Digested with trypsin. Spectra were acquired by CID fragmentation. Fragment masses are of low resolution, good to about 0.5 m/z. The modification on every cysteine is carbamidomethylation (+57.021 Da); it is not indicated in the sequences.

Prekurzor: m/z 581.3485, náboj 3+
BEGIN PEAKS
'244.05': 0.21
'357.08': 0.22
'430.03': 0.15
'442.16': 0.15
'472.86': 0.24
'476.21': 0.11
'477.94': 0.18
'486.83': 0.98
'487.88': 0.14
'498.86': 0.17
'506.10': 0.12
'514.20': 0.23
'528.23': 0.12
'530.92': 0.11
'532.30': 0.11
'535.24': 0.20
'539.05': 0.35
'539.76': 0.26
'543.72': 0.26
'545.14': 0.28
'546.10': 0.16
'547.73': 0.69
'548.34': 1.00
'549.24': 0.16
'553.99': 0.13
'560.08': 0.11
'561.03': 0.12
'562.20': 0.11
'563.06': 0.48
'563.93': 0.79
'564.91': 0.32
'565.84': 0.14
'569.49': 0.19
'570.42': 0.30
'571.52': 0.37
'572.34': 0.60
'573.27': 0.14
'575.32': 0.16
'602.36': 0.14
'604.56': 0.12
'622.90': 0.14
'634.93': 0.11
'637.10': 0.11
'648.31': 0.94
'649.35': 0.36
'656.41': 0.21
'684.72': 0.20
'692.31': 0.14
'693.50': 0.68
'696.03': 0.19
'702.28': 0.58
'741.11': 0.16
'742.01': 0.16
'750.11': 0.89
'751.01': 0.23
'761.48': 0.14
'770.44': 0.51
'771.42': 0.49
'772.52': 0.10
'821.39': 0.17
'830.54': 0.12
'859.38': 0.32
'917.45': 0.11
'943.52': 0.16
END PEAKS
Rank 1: IAHGGVIPNINSVLLPK [low]; else IAHGGVLPNINSVLLPK [low]
Measured neutral mass: 1741.024 Da
Annotated peaks (first sequence):
| m/z | ion |
|---|---|
| 486.83 | b10^2 |
| 648.31 | b7 |
| 750.11 | b15^2 |
| 547.73 | y10^2 |
| 693.50 | b14^2 |
| 770.44 | y7 |
| 649.35 | b7+i |
| 859.38 | b9 |
| 543.72 | b11^2 or y16^3 |
| 357.08 | y3 |
| 244.05 | y2 |
| 656.41 | y6 |
| 535.24 | b6 |
| 569.49 | y5 |
| 442.16 | y8^2 |
| 604.56 | y11^2 |
| 637.10 | b13^2 |